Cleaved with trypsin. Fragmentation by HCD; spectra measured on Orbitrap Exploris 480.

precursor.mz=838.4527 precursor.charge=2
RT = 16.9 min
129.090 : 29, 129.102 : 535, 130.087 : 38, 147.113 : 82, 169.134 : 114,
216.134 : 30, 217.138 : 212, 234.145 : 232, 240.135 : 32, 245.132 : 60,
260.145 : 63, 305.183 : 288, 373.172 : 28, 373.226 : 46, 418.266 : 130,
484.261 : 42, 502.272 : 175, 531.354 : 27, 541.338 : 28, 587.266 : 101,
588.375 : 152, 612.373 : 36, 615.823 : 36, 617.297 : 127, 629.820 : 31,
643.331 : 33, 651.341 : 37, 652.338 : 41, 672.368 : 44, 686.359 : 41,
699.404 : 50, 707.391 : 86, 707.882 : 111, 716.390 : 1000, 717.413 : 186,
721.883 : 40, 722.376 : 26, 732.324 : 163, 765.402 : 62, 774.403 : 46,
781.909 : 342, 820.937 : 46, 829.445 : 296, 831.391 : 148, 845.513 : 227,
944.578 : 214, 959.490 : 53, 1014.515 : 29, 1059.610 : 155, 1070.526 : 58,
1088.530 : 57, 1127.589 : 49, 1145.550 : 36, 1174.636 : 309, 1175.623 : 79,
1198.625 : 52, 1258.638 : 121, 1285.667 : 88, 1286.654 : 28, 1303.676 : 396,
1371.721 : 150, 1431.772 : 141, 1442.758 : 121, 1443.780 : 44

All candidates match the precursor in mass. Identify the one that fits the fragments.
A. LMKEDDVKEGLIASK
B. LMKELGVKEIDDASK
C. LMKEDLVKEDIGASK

Answer: A
Count the b and y ions that match: 32 for A, 18 for B and 20 for C.

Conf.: 99%
Fragment ions:
147.113: y(1)
234.145: y(2)
305.183: y(3)
418.266: y(4)
531.354: y(5)
588.375: y(6)
717.413: y(7)
845.513: y(8)
944.578: y(9)
1059.610: y(10)
1174.636: y(11)
1303.676: y(12)
652.338: y(12)(2+)
1431.772: y(13)
716.390: y(13)(2+)
781.909: y(14)(2+)
245.132: b(2)
373.226: b(3)
502.272: b(4)
617.297: b(5)
732.324: b(6)
831.391: b(7)
959.490: b(8)
1088.530: b(9)
1145.550: b(10)
1258.638: b(11)
629.820: b(11)(2+)
1371.721: b(12)
686.359: b(12)(2+)
1442.758: b(13)
721.883: b(13)(2+)
765.402: b(14)(2+)
129.102: y(1)-H2O
130.087: y(1)-NH3
216.134: y(2)-H2O
699.404: y(7)-H2O
1285.667: y(12)-H2O
1286.654: y(12)-NH3
643.331: y(12)-H2O(2+)
707.391: y(13)-H2O(2+)
707.882: y(13)-NH3(2+)
484.261: b(4)-H2O
1070.526: b(9)-H2O
217.138: a(2)
829.445: precursor-H2O(2+)
260.145: internal MK
373.172: internal KED